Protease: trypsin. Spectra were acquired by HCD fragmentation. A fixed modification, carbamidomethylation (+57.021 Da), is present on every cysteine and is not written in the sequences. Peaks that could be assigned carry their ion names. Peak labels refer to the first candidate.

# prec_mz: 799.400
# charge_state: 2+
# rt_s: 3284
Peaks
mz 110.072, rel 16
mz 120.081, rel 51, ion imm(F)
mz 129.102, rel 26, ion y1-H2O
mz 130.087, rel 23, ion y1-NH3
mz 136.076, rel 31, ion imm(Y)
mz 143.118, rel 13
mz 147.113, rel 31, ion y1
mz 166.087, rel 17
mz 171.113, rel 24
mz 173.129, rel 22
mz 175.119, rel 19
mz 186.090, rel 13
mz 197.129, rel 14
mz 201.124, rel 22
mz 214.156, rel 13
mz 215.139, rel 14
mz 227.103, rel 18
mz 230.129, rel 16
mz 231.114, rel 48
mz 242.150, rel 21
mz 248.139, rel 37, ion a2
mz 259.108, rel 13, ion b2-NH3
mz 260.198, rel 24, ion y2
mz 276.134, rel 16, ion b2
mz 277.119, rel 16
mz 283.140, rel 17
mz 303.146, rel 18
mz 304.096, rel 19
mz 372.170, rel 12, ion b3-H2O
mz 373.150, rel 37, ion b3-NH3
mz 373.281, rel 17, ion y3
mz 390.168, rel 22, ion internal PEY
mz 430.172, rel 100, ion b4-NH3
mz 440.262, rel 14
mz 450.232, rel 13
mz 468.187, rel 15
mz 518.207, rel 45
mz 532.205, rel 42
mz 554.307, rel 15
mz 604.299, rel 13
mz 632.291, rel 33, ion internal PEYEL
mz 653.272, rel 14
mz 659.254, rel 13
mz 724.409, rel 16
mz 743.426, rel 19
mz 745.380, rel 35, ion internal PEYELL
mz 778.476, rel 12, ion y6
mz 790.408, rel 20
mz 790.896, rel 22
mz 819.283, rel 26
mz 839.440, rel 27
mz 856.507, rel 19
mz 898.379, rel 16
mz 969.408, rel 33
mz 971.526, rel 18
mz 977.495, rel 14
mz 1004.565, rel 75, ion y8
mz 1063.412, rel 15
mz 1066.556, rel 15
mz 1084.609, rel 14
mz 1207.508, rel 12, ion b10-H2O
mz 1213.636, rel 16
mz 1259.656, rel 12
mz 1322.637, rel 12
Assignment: QFNGM(+15.99)PEYELLIK
Confidence: near certain
Mods: oxidation on M5
Elemental formula: C73H112N16O22S
Share of listed intensity explained: 41%
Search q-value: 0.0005
Apparently also in the isolation window: DMGLNVAMMADSTSR [z=2] - y1 = 175.119, b3 = 304.096, y4 = 450.232, y8 = 898.379, y9 = 969.408